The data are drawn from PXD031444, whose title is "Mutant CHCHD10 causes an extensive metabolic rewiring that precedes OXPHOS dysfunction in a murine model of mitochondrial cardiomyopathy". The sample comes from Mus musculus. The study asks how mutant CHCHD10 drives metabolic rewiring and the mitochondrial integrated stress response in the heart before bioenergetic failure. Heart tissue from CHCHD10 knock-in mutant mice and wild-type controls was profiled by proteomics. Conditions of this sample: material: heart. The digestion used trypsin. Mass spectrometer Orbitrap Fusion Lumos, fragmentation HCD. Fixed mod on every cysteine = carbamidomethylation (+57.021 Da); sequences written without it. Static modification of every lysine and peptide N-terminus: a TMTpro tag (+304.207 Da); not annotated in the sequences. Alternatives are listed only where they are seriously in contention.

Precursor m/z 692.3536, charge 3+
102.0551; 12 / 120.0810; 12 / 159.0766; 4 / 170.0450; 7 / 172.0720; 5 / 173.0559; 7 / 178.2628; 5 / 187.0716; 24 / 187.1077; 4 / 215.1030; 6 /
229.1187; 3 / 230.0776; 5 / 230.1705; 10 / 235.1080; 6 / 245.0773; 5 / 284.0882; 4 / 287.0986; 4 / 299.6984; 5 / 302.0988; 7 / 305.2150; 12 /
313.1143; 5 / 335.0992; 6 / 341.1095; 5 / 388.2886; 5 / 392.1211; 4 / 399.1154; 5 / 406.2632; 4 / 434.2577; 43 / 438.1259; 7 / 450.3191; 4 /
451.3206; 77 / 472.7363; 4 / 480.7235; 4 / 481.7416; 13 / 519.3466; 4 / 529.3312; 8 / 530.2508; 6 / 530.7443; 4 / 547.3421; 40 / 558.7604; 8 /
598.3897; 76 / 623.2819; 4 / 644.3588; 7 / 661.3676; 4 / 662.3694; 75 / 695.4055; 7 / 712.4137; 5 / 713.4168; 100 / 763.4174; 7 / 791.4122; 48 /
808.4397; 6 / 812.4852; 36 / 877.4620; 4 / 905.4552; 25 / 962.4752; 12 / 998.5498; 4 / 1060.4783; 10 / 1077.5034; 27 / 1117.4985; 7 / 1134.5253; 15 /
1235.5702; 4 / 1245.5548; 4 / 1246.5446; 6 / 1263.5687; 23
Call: ELDENGDGEVDFK (99%)
Formula: C77[13C]14H141N17[15N]4O33
Explained intensity: 86%
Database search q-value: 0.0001
Protein's organism: Mus musculus
Measured neutral mass: 2074.039 Da
Interpreted peaks: y3 at 713.4168 | y1 at 451.3206 | y2 at 598.3897 | b3 at 662.3694 | b4 at 791.4122 | b1 at 434.2577 | b2 at 547.3421 | y4 at 812.4852 | b7 at 1077.5034 | b5 at 905.4552 | int GE at 187.0716 | b9 at 1263.5687 | b8 at 1134.5253 | imm. F at 120.0810 | b6 at 962.4752 | imm. E at 102.0551 | intact tag at 305.2150 | b7-NH3 at 1060.4783 | b2-H2O at 529.3312 | y3-H2O at 695.4055 | b8-NH3 at 1117.4985 | b3-H2O at 644.3588 | a4 at 763.4174 | int DGE at 302.0988 | int GD at 173.0559 | b9-NH3 at 1246.5446 | int VD at 215.1030 | int DE at 245.0773 | y2²⁺ at 299.6984 | int NG at 172.0720 | int GDG at 230.0776 | y6 at 998.5498 | a9 at 1235.5702 | int DGE-H2O at 284.0882 | a1 at 406.2632 | int NGD at 287.0986 | a5 at 877.4620 | int GE-CO at 159.0766 | a2 at 519.3466 | int VD-CO at 187.1077 | b9-H2O at 1245.5548 | int LD at 229.1187